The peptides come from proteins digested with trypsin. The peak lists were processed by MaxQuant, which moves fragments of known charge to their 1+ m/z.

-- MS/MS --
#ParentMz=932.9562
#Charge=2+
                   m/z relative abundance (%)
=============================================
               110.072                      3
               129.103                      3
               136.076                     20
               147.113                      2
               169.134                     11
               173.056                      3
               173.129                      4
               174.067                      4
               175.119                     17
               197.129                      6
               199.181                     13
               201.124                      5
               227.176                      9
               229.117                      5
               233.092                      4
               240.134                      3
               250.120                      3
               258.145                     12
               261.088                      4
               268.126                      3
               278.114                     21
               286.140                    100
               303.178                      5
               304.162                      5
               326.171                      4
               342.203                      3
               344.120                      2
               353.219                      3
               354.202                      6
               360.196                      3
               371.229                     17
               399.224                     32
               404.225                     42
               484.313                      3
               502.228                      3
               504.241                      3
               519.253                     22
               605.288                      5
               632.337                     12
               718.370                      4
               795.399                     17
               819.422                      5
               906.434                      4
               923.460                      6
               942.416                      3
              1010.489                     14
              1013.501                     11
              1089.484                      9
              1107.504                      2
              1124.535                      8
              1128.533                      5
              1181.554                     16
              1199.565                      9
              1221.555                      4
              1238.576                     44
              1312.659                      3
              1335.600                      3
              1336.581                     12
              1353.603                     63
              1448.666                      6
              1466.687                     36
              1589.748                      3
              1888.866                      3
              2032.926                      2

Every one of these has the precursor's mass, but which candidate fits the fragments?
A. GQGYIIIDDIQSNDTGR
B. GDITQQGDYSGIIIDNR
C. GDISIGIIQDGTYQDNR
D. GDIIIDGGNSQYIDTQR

The answer is D. Matched fragment ions of the b and y series: 3 for A, 3 for B, 4 for C and 16 for D.

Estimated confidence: confident, 99%
Annotated peaks: 136.076 imm Y; 173.056 b2; 175.119 y1; 199.181 internal-II-CO; 201.124 internal-DI-CO; 227.176 internal-II; 229.117 internal-DI; 258.145 a3; 268.126 b3-H2O; 286.140 b3; 303.178 y2; 342.203 internal-DII; 344.120 internal-DGGN; 371.229 a4; 399.224 b4; 404.225 y3; 502.228 y4-NH3; 519.253 y4; 632.337 y5; 795.399 y6; 906.434 y7-NH3; 923.460 y7; 1010.489 y8; 1107.504 y9-NH3; 1124.535 y9; 1181.554 y10; 1221.555 y11-NH3; 1238.576 y11; 1335.600 y12-H2O; 1336.581 y12-NH3; 1353.603 y12; 1448.666 y13-H2O; 1466.687 y13